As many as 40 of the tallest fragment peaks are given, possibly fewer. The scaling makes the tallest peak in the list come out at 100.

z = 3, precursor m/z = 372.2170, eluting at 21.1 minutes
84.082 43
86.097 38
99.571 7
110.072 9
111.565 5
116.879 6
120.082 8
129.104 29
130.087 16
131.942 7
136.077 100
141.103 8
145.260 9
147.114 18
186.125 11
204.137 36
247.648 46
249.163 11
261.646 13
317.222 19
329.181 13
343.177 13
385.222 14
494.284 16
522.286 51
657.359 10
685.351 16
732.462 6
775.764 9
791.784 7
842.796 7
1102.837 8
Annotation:
| m/z | ion |
|---|---|
| 147.114 | y1+ |
| 204.137 | y2+ |
| 317.222 | y3+ |
| 385.222 | b3+ |
| 522.286 | b4+ |
| 261.646 | b4++ |
| 685.351 | b5+ |
| 343.177 | b5++ |
| 129.104 | y1-H2O+ |
| 130.087 | y1-NH3+ |
| 186.125 | y2-H2O+ |
| 84.082 | immonium K-NH3 |
| 86.097 | immonium L/I |
| 110.072 | immonium H |
| 136.077 | immonium Y |
Possible sequences:
  LRDHYLLGK [99%]
Theoretical neutral mass: 1113.6295 Da
Intensity explained: 70%
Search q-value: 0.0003
Order taken from the database: L1-D3

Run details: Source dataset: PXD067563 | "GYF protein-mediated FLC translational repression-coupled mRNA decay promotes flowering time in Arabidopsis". The sample is from Arabidopsis thaliana. Sample details: material: seedlings; time: 1 week old; genotype: gyf-1 complemented with pGYF1-GYF1-GFP; treatment: GFP-Trap pull-down; extract: GFP-Trap immunoprecipitate, on-bead digest. Digest: trypsin. Spectra were recorded on Orbitrap Eclipse using HCD fragmentation.